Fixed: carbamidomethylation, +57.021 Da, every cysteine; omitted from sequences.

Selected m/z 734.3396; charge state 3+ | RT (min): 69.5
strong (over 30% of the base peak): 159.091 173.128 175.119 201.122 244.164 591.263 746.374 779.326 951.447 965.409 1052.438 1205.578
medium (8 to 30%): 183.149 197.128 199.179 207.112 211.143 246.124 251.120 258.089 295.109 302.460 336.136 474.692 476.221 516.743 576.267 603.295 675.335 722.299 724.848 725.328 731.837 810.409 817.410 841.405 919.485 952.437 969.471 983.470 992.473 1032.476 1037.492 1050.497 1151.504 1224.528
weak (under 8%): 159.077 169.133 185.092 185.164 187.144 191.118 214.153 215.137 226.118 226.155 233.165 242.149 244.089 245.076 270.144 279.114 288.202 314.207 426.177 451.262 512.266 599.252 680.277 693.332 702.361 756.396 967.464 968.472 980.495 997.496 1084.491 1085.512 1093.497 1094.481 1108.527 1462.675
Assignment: DSGKYETIGVVSWGMGCAQR
Conf.: 90%
Modifications: only the fixed ones
Matched intensity: 39%
Organism: Nasonia vitripennis
Precursor neutral mass: 2199.997 Da
Explained peaks: y1 = 175.119, y5 = 591.263, y6 = 722.299, y7 = 779.326, y8 = 965.409, y9 = 1052.438, y10 = 1151.504, y10(2+) = 576.267, b6 = 680.277, b9 = 951.447, b9(2+) = 476.221, b10 = 1050.497, y8-17(2+) = 474.692, b14-17 = 1462.675, b14-17(2+) = 731.837, imm(W) = 159.091
Probably co-isolated: TVSIEPLPCPAGYAAVNESAR/3 at m/z 734.70, with b2 = 201.122, y6 = 675.335, y7 = 746.374, y8 = 817.410, b9 = 997.496, y10 = 1037.492, y11 = 1108.527, y12 = 1205.578

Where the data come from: Organism of origin: Nasonia vitripennis. Proteins were cut into peptides with trypsin. Note that the instrument was Q Exactive HF.